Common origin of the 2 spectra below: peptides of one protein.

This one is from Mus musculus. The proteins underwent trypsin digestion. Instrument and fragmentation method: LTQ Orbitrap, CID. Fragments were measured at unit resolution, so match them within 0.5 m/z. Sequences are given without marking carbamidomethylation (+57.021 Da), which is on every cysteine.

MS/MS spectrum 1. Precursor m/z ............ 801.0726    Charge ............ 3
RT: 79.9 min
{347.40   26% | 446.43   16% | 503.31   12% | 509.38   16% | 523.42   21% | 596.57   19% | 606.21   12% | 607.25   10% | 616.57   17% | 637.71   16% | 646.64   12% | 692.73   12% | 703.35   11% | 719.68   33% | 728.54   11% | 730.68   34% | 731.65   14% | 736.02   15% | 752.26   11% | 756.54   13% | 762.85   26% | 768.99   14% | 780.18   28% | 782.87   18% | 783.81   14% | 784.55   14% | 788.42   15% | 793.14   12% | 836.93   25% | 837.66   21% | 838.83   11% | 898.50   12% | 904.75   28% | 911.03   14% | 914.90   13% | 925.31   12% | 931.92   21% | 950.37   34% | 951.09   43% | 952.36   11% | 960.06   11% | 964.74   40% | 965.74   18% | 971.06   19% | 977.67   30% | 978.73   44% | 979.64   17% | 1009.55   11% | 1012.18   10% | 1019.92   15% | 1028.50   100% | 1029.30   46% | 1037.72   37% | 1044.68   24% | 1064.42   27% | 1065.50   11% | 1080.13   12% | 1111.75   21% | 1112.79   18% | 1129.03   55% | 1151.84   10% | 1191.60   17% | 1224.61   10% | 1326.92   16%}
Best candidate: HLQQYFNLFVM[Oxidation]YANLGVAEK (0.99)
Annotated peaks: 347.40 (y3), 446.43 (y4), 596.57 (b9^2+), 606.21 (y11^2+), 616.57 (y6), 719.68 (b11^2+), 730.68 (y7), 731.65 (y7 iso1), 736.02 (y13^2+), 793.14 (y14^2+), 950.37 (b15^2+), 964.74 (y9), 965.74 (y9 iso1), 978.73 (b16^2+), 1012.18 (y17^2+), 1028.50 (b17^2+), 1044.68 (b8), 1111.75 (y10), 1112.79 (y10 iso1)

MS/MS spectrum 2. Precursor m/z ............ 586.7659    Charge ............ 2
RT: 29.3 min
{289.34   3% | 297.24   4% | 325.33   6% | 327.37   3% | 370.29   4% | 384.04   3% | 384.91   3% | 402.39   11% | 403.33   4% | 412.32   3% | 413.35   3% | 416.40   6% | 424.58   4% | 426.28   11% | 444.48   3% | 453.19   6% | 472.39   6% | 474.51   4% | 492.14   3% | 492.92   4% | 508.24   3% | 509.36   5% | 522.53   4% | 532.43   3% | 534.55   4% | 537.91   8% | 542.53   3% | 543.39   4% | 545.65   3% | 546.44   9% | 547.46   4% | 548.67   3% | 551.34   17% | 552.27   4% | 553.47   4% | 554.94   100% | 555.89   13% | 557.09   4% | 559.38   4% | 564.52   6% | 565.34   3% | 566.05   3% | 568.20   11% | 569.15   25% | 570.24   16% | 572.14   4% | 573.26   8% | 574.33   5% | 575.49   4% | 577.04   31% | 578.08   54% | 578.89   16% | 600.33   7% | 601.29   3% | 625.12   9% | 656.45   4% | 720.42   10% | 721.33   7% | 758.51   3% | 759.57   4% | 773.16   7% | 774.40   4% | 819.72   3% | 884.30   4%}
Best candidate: [Gln->pyro-Glu]-QNVQFM[Oxidation]HNR (0.98)
Annotated peaks: 289.34 (y2), 297.24 (a3), 426.28 (y3), 453.19 (b4), 573.26 (y4), 578.08 (p-H2O^2+), 600.33 (b5), 601.29 (b5 iso1), 720.42 (y5)

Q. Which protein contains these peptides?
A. Ubiquitin carboxyl-terminal hydrolase 9X (Usp9x, P70398).